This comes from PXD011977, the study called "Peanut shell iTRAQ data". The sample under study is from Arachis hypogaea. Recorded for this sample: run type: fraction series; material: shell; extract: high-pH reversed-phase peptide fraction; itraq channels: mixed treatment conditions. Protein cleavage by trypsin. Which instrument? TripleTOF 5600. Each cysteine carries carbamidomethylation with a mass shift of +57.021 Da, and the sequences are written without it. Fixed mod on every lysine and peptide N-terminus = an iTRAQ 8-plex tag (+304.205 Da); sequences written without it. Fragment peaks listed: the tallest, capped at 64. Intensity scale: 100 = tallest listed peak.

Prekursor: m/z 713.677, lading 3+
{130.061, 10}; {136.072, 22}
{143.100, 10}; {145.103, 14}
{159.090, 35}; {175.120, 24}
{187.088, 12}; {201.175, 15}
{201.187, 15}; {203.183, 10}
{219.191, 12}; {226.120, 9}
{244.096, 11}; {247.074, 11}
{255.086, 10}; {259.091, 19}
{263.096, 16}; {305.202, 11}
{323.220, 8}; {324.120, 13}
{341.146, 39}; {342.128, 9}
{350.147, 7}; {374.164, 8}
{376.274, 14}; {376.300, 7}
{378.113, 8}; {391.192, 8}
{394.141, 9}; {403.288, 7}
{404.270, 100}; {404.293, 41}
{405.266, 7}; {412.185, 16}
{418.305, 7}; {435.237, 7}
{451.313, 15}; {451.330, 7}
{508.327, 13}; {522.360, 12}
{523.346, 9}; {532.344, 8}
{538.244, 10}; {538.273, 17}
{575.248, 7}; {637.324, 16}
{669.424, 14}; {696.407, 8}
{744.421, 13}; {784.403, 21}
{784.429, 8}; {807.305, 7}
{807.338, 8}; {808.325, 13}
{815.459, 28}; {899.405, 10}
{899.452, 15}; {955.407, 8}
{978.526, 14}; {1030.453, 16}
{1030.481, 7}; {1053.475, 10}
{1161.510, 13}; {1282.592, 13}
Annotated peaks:
  175.12 y1 +R
  391.19 y3 +SE
  637.32 y5 +VF
  784.40 y6 +F
  1030.45 y8 +MD
  1161.51 y9 +M
  744.42 b4
  815.46 b5 +A
  978.53 b6 +Y
  374.16 y3-NH3
Likeliest peptide: VPQDAYMMDFVFSER
Conf.: almost certain, 99%
Elemental formula: C89[13C]7H143N22[15N]O28S2
Calculated monoisotopic mass: 2138.0120 Da
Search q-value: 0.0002
Organism: Arachis hypogaea
Precursor neutral mass: 2138.009 Da